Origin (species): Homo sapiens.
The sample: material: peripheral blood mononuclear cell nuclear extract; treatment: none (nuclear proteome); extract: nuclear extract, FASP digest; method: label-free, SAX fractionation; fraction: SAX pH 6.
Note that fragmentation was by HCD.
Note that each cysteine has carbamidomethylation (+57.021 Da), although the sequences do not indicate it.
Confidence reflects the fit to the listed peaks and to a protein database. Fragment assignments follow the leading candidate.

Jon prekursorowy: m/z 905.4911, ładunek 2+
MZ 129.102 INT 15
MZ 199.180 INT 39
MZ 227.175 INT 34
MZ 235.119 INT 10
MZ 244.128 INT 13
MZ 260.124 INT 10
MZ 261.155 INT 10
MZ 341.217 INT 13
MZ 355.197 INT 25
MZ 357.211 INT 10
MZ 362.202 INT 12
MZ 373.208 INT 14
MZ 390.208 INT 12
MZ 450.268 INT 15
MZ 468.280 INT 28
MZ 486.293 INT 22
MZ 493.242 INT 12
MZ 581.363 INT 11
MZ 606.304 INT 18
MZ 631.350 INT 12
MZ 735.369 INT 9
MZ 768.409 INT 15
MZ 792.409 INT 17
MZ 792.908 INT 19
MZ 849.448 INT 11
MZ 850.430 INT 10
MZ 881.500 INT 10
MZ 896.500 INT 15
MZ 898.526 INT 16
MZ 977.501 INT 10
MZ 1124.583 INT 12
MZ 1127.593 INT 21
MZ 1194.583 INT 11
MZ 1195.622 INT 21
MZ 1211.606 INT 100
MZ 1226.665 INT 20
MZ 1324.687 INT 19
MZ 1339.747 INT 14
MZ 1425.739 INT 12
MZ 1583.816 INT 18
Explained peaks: y1-H2O 129.102, a2 199.180, b2 227.175, internal PH 235.119, y2-NH3 244.128, internal SAT 260.124, y2 261.155, y3 362.202, internal ISAT 373.208, b5-H2O 468.280, b5 486.293, y4 493.242, b6-H2O 581.363, y10++ 606.304, y6 735.369, y14++ 792.409, y14++ M+1 792.908, y8 977.501, y10-NH3 1194.583, y10 1211.606, y11 1324.687, y12 1425.739, y14 1583.816
Proposed sequence: LISATLPHEILEMTNK
Certainty: very strong
Theoretical neutral mass: 1808.9706 Da
Protein match: Eukaryotic initiation factor 4A-III (EIF4A3, P38919)
Residues: 216-231
Taxon: Homo sapiens
Order taken from the database: S3-A4, P7-H8, E9-I10, L11-E12, N15-K16
Apparently also in the isolation window: KDILLVNDHLLNFVR (2+), giving b3 357.211, y7 898.526, y9 1127.593, y10 1226.665, y11 1339.747